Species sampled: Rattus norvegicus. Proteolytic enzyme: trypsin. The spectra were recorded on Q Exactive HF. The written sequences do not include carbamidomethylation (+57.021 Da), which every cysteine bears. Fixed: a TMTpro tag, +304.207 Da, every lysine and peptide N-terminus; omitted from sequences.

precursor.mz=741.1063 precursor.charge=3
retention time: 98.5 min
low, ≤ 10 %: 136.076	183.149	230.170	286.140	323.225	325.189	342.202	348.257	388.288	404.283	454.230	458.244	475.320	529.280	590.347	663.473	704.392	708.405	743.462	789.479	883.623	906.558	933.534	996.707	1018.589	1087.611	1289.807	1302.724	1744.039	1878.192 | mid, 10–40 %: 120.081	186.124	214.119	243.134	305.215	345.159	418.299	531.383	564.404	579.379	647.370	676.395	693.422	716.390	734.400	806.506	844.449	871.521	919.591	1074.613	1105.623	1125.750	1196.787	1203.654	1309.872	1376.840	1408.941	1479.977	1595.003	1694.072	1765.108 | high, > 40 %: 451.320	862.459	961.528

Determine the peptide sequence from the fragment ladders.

The precursor's neutral mass is 2220.297 Da, given m/z 741.1063 and charge 3+.

Here is the y series, read from the C-terminus and starting from water plus a proton (19.018):
y1 451.320: +432.302 = K(+304.21)
y2 579.379: +128.059 = Q
y3 693.422: +114.043 = N
y4 806.506: +113.084 = L/I
y5 919.591: +113.085 = L/I
Subtract the last y ion from the whole peptide (MH+): 1301.71 = residues not identified by this step

b ladder as read from the N-terminus, with a proton (1.007) as the base:
b1 404.283: +403.276 = V with the terminal +304.21
b2 475.320: +71.037 = A
b3 590.347: +115.027 = D
b4 647.370: +57.023 = G
b5 734.400: +87.030 = S
b6 862.459: +128.059 = Q
b7 961.528: +99.069 = V
b8 1074.613: +113.085 = L/I
b9 1203.654: +129.041 = E
b10 1302.724: +99.070 = V

Sequence matched: VADGSQVLEVLLNQK (theoretical mass 2220.297 Da). The steps do not tell L from I, so the letters chosen there are not shown by the ladders.

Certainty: 99%
Marked peaks:
m/z 243.134: int LE
m/z 305.215: cleaved tag
m/z 342.202: int VLE
m/z 404.283: b1
m/z 451.320: y1
m/z 475.320: b2
m/z 579.379: y2
m/z 590.347: b3
m/z 647.370: b4
m/z 676.395: y3-17
m/z 693.422: y3
m/z 716.390: b5-18
m/z 734.400: b5
m/z 789.479: y4-17
m/z 806.506: y4
m/z 844.449: b6-18
m/z 862.459: b6
m/z 919.591: y5
m/z 933.534: a7
m/z 961.528: b7
m/z 1074.613: b8
m/z 1203.654: b9
m/z 1302.724: b10